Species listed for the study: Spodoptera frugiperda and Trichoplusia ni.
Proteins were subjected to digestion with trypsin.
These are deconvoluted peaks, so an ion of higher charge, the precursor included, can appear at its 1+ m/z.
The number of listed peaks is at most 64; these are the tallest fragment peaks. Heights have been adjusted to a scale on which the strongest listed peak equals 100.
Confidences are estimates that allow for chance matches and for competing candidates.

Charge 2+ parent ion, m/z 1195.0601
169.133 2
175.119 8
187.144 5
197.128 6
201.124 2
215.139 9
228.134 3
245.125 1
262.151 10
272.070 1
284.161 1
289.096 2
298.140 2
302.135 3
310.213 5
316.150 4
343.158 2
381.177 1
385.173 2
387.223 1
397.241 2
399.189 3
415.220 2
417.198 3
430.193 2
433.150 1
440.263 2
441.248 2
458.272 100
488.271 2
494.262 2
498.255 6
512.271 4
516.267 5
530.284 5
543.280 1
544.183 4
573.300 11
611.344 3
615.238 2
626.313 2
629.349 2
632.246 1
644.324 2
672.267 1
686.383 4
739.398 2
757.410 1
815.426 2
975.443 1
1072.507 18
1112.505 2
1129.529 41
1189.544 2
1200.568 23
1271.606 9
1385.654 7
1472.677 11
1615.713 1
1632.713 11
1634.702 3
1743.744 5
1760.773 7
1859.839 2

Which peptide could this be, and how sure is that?
#1 ITLSDVQC[Carbamidomethyl]SNAAGPC[Carbamidomethyl]EIDPVSR - 0.99

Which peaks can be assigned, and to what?
y1 = 175.119 | a2 = 187.144 | b2-H2O = 197.128 | internal LS = 201.124 | b2 = 215.139 | internal VQ = 228.134 | y2-NH3 = 245.125 | y2 = 262.151 | internal PVS = 284.161 | internal QC[Carbamidomethyl] = 289.096 | internal LSD-H2O = 298.140 | internal SDV = 302.135 | b3-H2O = 310.213 | internal LSD = 316.150 | b4-H2O = 397.241 | internal DPVS = 399.189 | internal LSDV = 415.220 | internal TLSD = 417.198 | internal SDVQ = 430.193 | internal C[Carbamidomethyl]SNA = 433.150 | y4-H2O = 440.263 | y4-NH3 = 441.248 | y4 = 458.272 | b5-H2O = 512.271 | b5 = 530.284 | y5 = 573.300 | b6-H2O = 611.344 | b6 = 629.349 | y6 = 686.383 | b7-H2O = 739.398 | b7 = 757.410 | y7 = 815.426 | y9 = 1072.507 | y10-NH3 = 1112.505 | y10 = 1129.529 | b11 = 1189.544 | y11 = 1200.568 | y12 = 1271.606 | y13 = 1385.654 | y14 = 1472.677 | y15 = 1632.713 | y16-NH3 = 1743.744 | y16 = 1760.773 | y17 = 1859.839